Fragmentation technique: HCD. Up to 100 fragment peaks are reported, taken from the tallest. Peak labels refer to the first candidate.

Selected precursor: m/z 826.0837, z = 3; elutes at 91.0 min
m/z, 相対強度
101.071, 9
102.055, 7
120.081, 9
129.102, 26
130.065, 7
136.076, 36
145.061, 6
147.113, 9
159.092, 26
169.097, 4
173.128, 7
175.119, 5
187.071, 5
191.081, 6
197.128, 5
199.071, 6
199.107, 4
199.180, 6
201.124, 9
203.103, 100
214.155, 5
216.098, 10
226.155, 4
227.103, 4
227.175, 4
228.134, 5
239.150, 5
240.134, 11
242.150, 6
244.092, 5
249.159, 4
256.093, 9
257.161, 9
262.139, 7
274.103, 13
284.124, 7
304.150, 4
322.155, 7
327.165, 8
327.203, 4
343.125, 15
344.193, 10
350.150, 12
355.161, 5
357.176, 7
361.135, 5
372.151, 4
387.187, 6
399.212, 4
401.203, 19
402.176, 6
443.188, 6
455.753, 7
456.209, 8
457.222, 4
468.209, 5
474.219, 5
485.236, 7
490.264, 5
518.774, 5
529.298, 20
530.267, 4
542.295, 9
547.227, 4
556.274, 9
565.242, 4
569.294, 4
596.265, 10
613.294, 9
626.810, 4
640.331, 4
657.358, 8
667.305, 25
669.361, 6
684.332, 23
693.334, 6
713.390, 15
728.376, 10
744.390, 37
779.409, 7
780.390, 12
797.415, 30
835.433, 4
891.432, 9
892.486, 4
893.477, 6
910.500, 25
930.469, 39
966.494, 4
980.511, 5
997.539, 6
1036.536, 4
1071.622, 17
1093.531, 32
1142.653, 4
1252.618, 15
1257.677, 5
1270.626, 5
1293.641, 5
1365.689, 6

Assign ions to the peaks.
203.103	y2 +PS
304.150	y3 +T
401.203	y4 +P
529.298	y5 +K
657.358	y6 +Q
744.390	y7 +S
930.469	y8 +W
1093.531	y9 +Y
1293.641	y11 +SI
242.150	b2 +QL
357.176	b3 +D
485.236	b4 +Q
613.294	b5 +Q
684.332	b6 +A
797.415	b7 +I
910.500	b8 +I
997.539	b9 +S
1270.626	b12 +GES
640.331	y6-NH3
457.222	y8-NH3++
468.209	b4-NH3
596.265	b5-NH3
667.305	b6-NH3
779.409	b7-H2O
780.390	b7-NH3
892.486	b8-H2O
893.477	b8-NH3
980.511	b9-NH3
1036.536	b10-H2O
1252.618	b12-H2O
1365.689	b13-H2O
101.071	a1
214.155	a2
145.061	int SG
173.128	int IS-CO
187.071	int GE
199.107	int PT
199.180	int II-CO
201.124	int IS
216.098	int SQ
226.155	int KP
227.175	int II
244.092	int DQ
256.093	int SGE-H2O
257.161	int QK
274.103	int SGE
322.155	int YW-CO
327.203	int KPT
344.193	int SQK
350.150	int YW
361.135	int SGES
372.151	int DQQ
387.187	int ISGE
402.176	int WSQ
443.188	int DQQA
565.242	int YWSQ
102.055	immonium E
136.076	immonium Y
159.092	immonium W

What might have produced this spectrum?
#1 QLDQQAIISGESIYWSQKPTPS [very high, 99%]

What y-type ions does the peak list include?
y2, y3, y4, y5, y6, y7, y8, y9 and y11.

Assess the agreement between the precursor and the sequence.
The deviation from the calculated m/z of 826.0833 is +0.4 ppm.

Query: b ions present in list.
b2, b3, b4, b5, b6, b7, b8, b9 and b12.

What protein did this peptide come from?
Alpha-2-macroglobulin-like protein 1 (A2ML1, A8K2U0), residues 1159 to 1180.